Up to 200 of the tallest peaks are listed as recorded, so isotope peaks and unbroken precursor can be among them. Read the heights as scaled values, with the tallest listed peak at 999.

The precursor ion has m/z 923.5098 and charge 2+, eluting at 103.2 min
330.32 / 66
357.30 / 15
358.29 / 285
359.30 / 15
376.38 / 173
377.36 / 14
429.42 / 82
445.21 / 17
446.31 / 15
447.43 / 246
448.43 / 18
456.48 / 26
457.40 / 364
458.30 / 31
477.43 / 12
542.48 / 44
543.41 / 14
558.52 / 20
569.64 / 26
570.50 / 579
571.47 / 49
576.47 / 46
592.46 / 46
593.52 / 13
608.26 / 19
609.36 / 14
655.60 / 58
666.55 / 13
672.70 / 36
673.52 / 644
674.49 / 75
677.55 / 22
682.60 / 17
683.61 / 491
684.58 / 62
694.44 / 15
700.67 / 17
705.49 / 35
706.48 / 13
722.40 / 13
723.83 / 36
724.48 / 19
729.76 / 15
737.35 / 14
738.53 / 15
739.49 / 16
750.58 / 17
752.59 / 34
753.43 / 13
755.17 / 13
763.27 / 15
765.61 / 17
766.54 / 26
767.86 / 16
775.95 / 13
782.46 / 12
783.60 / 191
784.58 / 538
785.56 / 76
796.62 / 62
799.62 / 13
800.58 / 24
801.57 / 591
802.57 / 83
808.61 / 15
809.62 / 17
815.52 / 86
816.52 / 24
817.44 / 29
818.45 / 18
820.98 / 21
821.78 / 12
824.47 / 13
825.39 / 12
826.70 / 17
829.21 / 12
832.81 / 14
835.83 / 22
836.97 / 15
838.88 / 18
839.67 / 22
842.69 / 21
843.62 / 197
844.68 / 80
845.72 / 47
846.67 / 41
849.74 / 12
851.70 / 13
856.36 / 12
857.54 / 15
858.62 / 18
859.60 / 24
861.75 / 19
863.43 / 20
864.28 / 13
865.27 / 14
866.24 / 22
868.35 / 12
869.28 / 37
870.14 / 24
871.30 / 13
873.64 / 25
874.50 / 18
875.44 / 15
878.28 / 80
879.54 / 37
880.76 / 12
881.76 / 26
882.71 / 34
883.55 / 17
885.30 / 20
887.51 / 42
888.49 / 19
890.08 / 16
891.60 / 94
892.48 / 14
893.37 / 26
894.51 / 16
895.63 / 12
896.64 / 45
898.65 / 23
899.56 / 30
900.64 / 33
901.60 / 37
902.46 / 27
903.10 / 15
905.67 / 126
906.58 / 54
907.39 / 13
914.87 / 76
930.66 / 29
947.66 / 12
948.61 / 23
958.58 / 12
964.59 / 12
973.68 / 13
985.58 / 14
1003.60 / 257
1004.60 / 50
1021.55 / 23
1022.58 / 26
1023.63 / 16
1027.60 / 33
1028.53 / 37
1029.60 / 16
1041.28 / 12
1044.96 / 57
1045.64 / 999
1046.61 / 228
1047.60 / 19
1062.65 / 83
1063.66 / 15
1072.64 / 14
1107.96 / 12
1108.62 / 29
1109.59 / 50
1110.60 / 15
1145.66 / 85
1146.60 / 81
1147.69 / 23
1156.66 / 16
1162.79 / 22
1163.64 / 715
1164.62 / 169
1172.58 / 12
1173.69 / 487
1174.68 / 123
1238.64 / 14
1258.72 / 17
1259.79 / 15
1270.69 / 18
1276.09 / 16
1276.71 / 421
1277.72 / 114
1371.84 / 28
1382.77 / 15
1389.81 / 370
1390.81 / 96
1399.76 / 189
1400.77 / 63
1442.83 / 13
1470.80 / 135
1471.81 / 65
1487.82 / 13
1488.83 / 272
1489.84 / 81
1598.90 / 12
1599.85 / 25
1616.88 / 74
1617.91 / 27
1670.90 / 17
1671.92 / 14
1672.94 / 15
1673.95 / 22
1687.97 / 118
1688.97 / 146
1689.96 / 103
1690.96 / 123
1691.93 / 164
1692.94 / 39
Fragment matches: 376.38 = y1 +K(tmt), 447.43 = y2 +A, 576.47 = y3 +E, 673.52 = y4 +P, 801.57 = y5 +Q, 1003.60 = y7 +SD, 1163.64 = y8 +C(cam), 1276.71 = y9 +I, 1389.81 = y10 +L, 1488.83 = y11 +V, 358.29 = b1 +(tmt)-Q, 457.40 = b2 +V, 570.50 = b3 +L, 683.61 = b4 +I, 843.62 = b5 +C(cam), 930.66 = b6 +S, 1045.64 = b7 +D, 1173.69 = b8 +Q, 1399.76 = b10 +PE, 1470.80 = b11 +A, 558.52 = y3-H2O, 783.60 = y5-H2O, 898.65 = y6-H2O, 899.56 = y6-NH3, 1027.60 = b7-H2O, 1028.53 = b7-NH3, 330.32 = a1, 542.48 = a3, 655.60 = a4, 815.52 = a5, 429.42 = a2 or y2-H2O, 1145.66 = y8-H2O or a8, 377.36 = y1+i, 448.43 = y2+i, 458.30 = b2+i, 571.47 = b3+i, 674.49 = y4+i, 684.58 = b4+i, 802.57 = y5+i, 844.68 = b5+i, 1004.60 = y7+i, 1029.60 = b7-NH3+i, 1046.61 = b7+i, 1164.62 = y8+i, 1174.68 = b8+i, 1277.72 = y9+i, 1390.81 = y10+i, 1400.77 = b10+i, 1489.84 = y11+i
Potential peptides:
  (tmt)-QVLIC(cam)SDQPEAK(tmt) [99%]
Chemical formula: C74[13C]8H138N18[15N]2O25S
Explained intensity: 67%
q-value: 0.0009
Order taken from the database: none

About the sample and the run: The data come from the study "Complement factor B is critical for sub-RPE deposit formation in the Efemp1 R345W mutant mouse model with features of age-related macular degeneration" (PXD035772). Sample origin: Mus musculus. The protease here was trypsin. Note that the data were acquired on Orbitrap Fusion Lumos with CID fragmentation. Low-resolution MS/MS; allow 0.5 m/z on fragment masses.